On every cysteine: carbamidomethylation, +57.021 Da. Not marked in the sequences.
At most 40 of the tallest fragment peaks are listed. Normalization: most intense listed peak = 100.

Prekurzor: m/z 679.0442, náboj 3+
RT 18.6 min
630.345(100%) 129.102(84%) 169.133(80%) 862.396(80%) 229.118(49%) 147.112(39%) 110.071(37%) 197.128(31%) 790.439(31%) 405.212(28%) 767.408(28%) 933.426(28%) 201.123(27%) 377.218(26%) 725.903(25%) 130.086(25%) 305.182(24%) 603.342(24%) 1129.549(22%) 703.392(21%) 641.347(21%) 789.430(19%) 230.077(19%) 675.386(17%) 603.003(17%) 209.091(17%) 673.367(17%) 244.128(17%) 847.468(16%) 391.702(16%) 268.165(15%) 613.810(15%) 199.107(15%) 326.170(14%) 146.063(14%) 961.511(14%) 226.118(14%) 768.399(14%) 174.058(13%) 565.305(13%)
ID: IDIDKTKVQNIHPVESAK, probability 0.99
Mods: none; Monoisotopic mass: 2034.1110 Da; Organism: Homo sapiens
Explained peaks: 147.112 y1; 305.182 y3; 630.345 y6; 767.408 y7; 675.386 y12(2+); 725.903 y13(2+); 847.468 y15(2+); 603.003 y16(3+); 961.511 y17(2+); 641.347 y17(3+); 229.118 b2; 703.392 b12(2+); 129.102 y1-H2O; 130.086 y1-NH3; 201.123 a2; 673.367 parent-NH3(3+); 326.170 int. PVE; 110.071 imm(H); 603.342 y16(3+)+i

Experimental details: Taxon: Homo sapiens. Sample conditions: material: ejaculated spermatozoa. Fragmentation was done with HCD.